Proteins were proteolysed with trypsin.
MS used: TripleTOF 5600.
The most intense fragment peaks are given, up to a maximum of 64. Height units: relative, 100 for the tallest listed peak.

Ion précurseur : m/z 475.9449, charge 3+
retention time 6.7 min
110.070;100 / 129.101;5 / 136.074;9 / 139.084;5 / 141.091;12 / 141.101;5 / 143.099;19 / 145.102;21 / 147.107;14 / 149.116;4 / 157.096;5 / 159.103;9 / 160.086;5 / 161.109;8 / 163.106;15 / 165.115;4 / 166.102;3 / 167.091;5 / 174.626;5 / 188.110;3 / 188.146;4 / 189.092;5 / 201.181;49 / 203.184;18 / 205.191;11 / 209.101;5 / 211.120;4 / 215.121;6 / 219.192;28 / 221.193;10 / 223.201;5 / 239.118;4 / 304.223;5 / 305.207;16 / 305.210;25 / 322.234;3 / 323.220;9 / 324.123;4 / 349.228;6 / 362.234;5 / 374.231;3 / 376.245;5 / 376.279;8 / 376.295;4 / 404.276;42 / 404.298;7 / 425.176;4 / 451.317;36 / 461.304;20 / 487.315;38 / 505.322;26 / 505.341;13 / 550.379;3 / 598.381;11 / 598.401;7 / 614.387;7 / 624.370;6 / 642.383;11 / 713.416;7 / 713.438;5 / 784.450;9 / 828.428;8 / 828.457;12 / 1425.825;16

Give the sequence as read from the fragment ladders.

From precursor m/z 475.9449 and charge 3+, the neutral mass comes to 1424.813 Da.

y ladder, read from the C-terminal end, beginning with water plus a proton (19.018):
y1 451.317: +432.299 = K(+304.21)
y2 598.381: +147.064 = F
y 784.450: +186.069 = a gap, perhaps W, or A + D, or E + G
Delta (MH+ - last y): 641.37 = a stretch of undetermined residues

Stepping through the b ions from the N-terminus, beginning from a proton (1.007):
b1 404.276: +403.269 = V with the terminal +304.21
b2 505.322: +101.046 = T
b3 642.383: +137.061 = H
b4 713.416: +71.033 = A
b5 828.457: +115.041 = D
From the end of the b ladder to the whole peptide (MH+, less water): 579.35 = a gap, perhaps F + K(+304.21), or K(+304.21) + M(+15.99)

matched_peptide = [iTRAQ8plex]-VTHADFK[iTRAQ8plex]; calculated_mass = 1424.824 Da.

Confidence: 99%
What each peak is:
ion	m/z
y1	451.317
y2	598.381
y4	784.450
b1	404.276
b2	505.322
b3	642.383
b4	713.416
b5	828.457
b2-H2O	487.315
b3-H2O	624.370
a1	376.279
a3	614.387
prec	1425.825
internal THAD	425.176
imm. H	110.070
tag ion	305.210